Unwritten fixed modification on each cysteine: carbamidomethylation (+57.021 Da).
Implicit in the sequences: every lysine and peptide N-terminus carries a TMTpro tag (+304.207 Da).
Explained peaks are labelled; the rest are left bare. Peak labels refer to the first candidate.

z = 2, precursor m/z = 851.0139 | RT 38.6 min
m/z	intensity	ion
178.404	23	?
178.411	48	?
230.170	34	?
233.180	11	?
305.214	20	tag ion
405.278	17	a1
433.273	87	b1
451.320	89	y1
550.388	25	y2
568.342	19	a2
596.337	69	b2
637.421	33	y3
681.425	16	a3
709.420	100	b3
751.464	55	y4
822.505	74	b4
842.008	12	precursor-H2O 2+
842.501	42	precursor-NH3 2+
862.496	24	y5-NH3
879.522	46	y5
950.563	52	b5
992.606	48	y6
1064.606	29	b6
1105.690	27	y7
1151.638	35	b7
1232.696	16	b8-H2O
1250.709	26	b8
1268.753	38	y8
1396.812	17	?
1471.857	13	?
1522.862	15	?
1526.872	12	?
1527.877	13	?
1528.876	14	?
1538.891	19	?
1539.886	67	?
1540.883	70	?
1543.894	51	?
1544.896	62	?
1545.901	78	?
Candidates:
1. QYLLQNSVK: very strong
Chemical formula: C65[13C]14H131N15[15N]4O21
Error: +0.8 ppm
Cleavages seen: 8 of 8
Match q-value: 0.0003
Source protein: Heterogeneous nuclear ribonucleoprotein K (HNRNPK, P61978)
Termini: one end was not made by the enzyme
Order not fixed by the main ion series: none

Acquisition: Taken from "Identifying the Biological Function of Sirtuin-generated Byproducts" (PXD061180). Sample from Homo sapiens. Conditions of this sample: strain: HCT116; material: cell lysate; extract: soluble fraction after 48-58 °C heat gradient; multiplexed treatments: water control, O-acetyl-ADP-ribose, ADP-ribose, nicotinamide, NAD, AMP (1 mM each). Digest: trypsin. Setup: Orbitrap Fusion Lumos, HCD.